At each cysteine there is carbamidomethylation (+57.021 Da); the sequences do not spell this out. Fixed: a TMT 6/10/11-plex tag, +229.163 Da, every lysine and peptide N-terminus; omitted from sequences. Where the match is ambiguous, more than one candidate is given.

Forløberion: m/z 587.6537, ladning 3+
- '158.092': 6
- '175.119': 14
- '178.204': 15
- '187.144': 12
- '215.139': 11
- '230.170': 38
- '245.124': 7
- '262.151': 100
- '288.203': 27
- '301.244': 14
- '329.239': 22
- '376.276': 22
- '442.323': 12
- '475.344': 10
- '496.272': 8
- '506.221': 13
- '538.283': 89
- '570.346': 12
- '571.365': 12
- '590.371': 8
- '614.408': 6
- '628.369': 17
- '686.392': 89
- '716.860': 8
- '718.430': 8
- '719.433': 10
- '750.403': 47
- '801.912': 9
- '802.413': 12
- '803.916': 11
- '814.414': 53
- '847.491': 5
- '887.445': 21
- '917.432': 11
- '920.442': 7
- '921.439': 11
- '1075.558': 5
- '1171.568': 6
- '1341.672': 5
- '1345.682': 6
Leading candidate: VIEDPKDEDSR, 99%
Molecular formula: C69[13C]8H127N17[15N]2O27
Theoretical neutral mass: 1759.9358 Da
Explained intensity: 70%
Backbone bonds with an ion: 7 of 10
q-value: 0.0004
Organism: Mus musculus
Observed mass: 1759.939 Da
Order not shown by the fragments: P5-D7, E8-D9
Labelled peaks: 175.119 [y1 +R]; 262.151 [y2 +S]; 506.221 [y4 +ED]; 1075.558 [y7 +PKD]; 538.283 [y7^2]; 716.860 [y10^2 +IED]; 329.239 [b1 +V]; 442.323 [b2 +I]; 571.365 [b3 +E]; 686.392 [b4 +D]; 628.369 [b7^2 +PKD]; 750.403 [b9^2 +ED]; 158.092 [y1-NH3]; 245.124 [y2-NH3]; 301.244 [a1]; 570.346 [int. DPK]; 814.414 [int. PKDED]; 230.170 [cleaved tag]

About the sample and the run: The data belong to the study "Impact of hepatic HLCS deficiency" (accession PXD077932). The material is from Mus musculus. Study of how liver-specific loss of the biotin ligase Hlcs, which removes all biotin-dependent carboxylation, changes the liver proteome. Livers of 24 h fasted Hlcs floxed mice injected with eGFP (control) or iCre virus were pooled in one TMT 10-plex set and fractionated into 24 fractions. Digest: trypsin. Acquisition: HCD on Orbitrap Fusion Lumos.